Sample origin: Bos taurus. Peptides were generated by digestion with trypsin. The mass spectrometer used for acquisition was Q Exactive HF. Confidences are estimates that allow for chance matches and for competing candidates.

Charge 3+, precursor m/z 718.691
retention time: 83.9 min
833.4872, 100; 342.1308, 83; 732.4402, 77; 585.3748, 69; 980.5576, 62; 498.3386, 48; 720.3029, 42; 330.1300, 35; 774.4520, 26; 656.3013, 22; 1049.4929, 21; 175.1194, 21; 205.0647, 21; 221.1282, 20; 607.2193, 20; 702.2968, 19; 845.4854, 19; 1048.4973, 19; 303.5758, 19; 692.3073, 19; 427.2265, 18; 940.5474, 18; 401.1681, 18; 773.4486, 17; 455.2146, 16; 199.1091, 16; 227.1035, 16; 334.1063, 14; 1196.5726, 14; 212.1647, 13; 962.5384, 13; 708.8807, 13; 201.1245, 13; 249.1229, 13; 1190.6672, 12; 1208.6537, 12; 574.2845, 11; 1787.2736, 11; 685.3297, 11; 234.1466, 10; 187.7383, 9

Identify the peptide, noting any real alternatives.
M[Oxidation]GESWIPEDLFTFSPLLR (99%)

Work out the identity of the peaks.
175.1194 y1
498.3386 y4
585.3748 y5
732.4402 y6
833.4872 y7
980.5576 y8
205.0647 b2
334.1063 b3
607.2193 b5
720.3029 b6
962.5384 y8-H2O
1190.6672 y10-H2O
708.8807 y12-H2O²⁺
656.3013 b6-CH4SO
702.2968 b6-H2O
692.3073 a6
199.1091 int(PE-CO)
221.1282 int(FT-CO)
227.1035 int(PE)
249.1229 int(FT)
342.1308 int(PED)
455.2146 int(IPED)

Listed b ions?
b2, b3, b5 and b6.